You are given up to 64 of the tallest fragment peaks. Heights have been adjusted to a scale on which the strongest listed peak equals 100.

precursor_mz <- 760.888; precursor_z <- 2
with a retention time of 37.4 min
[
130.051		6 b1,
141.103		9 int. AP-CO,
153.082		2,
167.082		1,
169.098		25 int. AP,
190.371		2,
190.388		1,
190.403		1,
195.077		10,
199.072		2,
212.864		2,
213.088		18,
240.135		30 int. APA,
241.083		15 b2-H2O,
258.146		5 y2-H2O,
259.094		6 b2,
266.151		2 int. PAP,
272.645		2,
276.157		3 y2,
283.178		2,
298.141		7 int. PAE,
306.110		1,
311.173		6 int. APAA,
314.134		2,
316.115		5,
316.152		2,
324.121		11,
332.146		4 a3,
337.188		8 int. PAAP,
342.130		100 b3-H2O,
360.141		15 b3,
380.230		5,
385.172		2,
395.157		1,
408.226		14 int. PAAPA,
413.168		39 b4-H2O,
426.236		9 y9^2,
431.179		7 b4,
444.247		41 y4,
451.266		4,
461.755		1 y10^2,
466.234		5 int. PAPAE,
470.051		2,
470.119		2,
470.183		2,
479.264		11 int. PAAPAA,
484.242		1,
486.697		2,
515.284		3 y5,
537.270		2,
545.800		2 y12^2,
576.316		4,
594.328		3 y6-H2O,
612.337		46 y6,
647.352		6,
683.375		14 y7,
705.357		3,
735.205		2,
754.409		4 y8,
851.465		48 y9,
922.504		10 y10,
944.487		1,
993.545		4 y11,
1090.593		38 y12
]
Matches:
1. (+42.01)-SETAPAAPAAPAPAEK	99%
Chemical formula: C66H105N17O24 | Matched intensity: 84% | Cleavages seen: 13 of 15 | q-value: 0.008

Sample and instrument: The sample material stems from Homo sapiens. Sample details: strain: HEK293T; material: cells; genotype: SFB tag knock-in at endogenous RIF1 N-terminus; treatment: bait: SFB-RIF1; extract: chromatin fraction, tandem affinity purification. Proteins were digested with trypsin. Precursors were fragmented using HCD; instrument: Q Exactive HF.